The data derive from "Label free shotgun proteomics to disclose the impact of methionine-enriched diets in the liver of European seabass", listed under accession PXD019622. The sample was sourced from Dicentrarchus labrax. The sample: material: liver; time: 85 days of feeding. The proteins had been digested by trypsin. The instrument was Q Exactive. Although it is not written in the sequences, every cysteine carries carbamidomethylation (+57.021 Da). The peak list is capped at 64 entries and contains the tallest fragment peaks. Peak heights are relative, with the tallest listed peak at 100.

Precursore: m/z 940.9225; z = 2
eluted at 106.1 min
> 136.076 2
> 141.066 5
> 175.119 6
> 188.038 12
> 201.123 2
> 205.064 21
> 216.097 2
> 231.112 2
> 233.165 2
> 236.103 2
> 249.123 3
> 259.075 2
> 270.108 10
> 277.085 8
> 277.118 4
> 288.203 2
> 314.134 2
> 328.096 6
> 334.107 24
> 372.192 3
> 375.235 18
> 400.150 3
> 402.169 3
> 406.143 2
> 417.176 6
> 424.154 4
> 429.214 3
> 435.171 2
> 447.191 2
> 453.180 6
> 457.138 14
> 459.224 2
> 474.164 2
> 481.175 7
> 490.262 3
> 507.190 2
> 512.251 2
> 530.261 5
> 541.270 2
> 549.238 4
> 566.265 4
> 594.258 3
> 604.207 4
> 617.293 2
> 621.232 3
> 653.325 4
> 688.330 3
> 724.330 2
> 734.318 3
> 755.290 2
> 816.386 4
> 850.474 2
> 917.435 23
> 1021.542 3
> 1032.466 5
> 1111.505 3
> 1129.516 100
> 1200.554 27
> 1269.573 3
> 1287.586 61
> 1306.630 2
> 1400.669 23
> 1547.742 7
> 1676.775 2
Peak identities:
y1+	175.119
y2+	288.203
y3+	375.235
y4+	490.262
y5+	653.325
y6+	816.386
y7+	917.435
y8+	1032.466
y9+	1129.516
y10+	1200.554
y11+	1287.586
y12+	1400.669
y13+	1547.742
y14+	1676.775
b2+	205.064
b3+	334.107
b4+	481.175
b5+	594.258
y9-H2O+	1111.505
y11-H2O+	1269.573
b2-CH4SO+	141.066
b3-CH4SO+	270.108
b4-CH4SO+	417.176
b5-CH4SO+	530.261
b6-CH4SO+	617.293
b7-CH4SO+	688.330
b7-H2O+	734.318
a4+	453.180
a5+	566.265
internal LS	201.123
internal EF-CO	249.123
internal M(ox)E-H2O	259.075
internal M(ox)E	277.085
internal EF	277.118
internal PDT	314.134
internal M(ox)EF-H2O	406.143
internal M(ox)EF	424.154
internal PDTYYD	755.290
Y immonium	136.076
Candidate: GM(ox)EFLSAPDTYYDSLR
ID confidence: 99%
Mods: oxidation on M2; Calculated mass: 1879.8298 Da; Mass error: +0.3 ppm; Bonds covered: 14 of 15; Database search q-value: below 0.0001; Stretches of unproven order: G1-M2